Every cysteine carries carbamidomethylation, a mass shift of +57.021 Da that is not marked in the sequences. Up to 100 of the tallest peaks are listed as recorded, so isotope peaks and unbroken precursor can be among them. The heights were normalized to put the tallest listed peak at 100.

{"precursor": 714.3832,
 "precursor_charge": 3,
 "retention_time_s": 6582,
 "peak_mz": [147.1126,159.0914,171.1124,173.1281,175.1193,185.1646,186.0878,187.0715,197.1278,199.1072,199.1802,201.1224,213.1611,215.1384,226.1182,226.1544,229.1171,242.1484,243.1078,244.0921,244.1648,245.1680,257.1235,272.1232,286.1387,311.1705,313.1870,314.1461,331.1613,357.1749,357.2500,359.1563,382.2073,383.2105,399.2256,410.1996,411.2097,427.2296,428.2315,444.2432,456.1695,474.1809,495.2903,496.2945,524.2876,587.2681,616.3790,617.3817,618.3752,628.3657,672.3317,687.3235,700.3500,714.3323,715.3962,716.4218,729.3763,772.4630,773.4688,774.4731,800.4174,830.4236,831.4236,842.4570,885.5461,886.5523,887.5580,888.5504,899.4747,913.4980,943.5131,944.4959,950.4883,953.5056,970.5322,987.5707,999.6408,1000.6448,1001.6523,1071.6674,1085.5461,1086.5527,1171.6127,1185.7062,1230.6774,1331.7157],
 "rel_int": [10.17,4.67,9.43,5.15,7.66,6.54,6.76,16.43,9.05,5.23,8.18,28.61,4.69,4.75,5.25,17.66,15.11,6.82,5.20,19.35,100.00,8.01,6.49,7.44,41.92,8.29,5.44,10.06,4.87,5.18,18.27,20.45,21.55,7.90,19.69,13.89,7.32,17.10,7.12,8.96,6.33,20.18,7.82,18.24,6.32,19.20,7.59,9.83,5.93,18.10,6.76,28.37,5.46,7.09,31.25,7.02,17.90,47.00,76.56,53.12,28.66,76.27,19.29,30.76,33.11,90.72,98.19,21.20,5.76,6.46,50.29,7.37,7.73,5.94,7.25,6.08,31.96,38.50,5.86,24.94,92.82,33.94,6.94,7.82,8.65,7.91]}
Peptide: ADVLKSDIQDLLDSGVDIPK
Confidence in the match: secure
PTMs: none
Molecular formula: C93H157N23O34
Mass error: +0.7 ppm
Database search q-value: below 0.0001
Annotation: 147.1126 is y1, 187.0715 is b2, 226.1544 is y2-H2O, 244.1648 is y2, 245.1680 is y2 iso1, 272.1232 is int GVD, 286.1387 is b3, 331.1613 is int KSD, 357.1749 is int DIQ, 357.2500 is y3, 359.1563 is int DSGV, 399.2256 is b4, 444.2432 is int LKSD, 628.3657 is y6, 729.3763 is b7, 830.4236 is y8, 831.4236 is y8 iso1, 842.4570 is b8, 943.5131 is y9, 953.5056 is b9-NH3, 970.5322 is b9, 1085.5461 is b10, 1086.5527 is b10 iso1, 1171.6127 is y11
Another precursor seems to contribute: LGANAILGVSIAVAR, charge 2, m/z 712.93; its peaks: 171.1124 is b2, 175.1193 is y1, 242.1484 is b3, 427.2296 is b5, 616.3790 is y6, 772.4630 is y8, 885.5461 is y9

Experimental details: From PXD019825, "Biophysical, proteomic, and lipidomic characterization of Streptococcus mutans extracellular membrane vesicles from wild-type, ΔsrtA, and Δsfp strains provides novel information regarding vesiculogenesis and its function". Taxonomy: Streptococcus mutans serotype C. Sample details: material: cytoplasmic membrane; medium: Terleckyj defined medium; genotype: srtA deletion. enzyme=trypsin. Run on Q Exactive HF.